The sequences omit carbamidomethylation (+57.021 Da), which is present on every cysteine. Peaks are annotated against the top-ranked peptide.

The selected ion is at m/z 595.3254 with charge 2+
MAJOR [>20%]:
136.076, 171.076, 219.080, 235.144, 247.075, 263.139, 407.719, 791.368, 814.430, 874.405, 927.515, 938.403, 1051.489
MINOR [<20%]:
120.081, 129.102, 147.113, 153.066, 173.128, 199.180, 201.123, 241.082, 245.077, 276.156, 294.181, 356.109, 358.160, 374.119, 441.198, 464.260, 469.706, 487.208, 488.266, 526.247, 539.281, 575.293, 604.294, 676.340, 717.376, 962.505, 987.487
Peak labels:
m/z 147.113: y1
m/z 276.156: y2
m/z 604.294: y5
m/z 717.376: y6
m/z 814.430: y7
m/z 407.719: y7 2+
m/z 927.515: y8
m/z 464.260: y8 2+
m/z 263.139: b2
m/z 129.102: y1-H2O
m/z 235.144: a2
m/z 539.281: int(PLNVD)
m/z 136.076: immonium Y
Peptide call: YVLPLNVDEK (99%)
Molecular formula: C55H88N12O17
Calculated mass: 1188.6390 Da
Measured neutral mass: 1188.636 Da
Residues whose order the peaks leave open: Y1-V2, N6-D8
Probably mixed in: DMEEDIIM(ox)DTSGHFK (3+, m/z 595.26): b2 247.075, y2 294.181, y5 575.293, y6 676.340, y7 791.368, y8 938.403, y9 1051.489

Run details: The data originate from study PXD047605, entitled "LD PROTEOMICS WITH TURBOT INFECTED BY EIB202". Organism: Scophthalmus maximus. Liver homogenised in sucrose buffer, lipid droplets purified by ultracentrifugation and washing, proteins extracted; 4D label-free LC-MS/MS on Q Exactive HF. Sample conditions: material: liver lipid droplets; time: 48 hours post-injection; treatment: PBS injection (control). The protease here was trypsin. Run on Q Exactive HF, fragmented with HCD.